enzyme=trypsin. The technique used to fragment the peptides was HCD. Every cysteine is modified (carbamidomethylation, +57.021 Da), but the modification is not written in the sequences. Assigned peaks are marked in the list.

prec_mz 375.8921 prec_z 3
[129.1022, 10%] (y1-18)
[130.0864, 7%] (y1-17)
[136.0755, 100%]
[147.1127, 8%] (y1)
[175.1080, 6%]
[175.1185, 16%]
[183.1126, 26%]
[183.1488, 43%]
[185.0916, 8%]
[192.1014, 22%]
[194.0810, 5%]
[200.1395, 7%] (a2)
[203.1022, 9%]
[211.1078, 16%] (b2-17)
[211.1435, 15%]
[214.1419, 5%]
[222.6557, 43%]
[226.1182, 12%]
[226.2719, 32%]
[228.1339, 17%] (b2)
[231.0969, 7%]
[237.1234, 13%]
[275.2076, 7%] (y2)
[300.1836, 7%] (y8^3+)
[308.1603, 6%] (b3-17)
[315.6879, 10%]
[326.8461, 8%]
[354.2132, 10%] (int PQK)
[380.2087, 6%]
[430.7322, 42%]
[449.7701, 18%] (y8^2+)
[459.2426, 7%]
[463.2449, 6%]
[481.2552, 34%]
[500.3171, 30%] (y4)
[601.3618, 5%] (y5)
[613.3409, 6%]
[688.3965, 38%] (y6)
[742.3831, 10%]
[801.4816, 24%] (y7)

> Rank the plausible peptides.
LNPLSTPQKK
Match probability: 0.99